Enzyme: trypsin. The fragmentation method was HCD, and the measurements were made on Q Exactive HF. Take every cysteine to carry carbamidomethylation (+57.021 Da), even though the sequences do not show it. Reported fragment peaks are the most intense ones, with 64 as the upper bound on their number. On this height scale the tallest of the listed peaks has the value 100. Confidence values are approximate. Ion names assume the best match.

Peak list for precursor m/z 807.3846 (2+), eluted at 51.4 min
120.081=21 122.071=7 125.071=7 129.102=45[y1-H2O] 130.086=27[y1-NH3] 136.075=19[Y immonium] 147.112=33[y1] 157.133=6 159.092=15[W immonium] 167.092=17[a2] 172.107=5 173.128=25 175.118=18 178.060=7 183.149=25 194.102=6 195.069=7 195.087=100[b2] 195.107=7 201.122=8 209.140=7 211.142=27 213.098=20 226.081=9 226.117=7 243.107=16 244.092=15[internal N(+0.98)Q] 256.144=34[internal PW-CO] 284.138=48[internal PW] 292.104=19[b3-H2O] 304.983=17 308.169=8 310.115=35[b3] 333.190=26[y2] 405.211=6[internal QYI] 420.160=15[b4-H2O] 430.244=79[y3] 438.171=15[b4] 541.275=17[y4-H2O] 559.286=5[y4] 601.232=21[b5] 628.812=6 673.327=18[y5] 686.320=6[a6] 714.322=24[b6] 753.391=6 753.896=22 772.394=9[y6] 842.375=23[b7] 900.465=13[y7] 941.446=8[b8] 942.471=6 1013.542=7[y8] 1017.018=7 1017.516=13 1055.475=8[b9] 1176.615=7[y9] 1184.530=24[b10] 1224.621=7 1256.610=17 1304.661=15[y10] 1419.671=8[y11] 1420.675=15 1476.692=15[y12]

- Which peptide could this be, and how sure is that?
  HGN(+0.98)QYIQVNEPWK 99%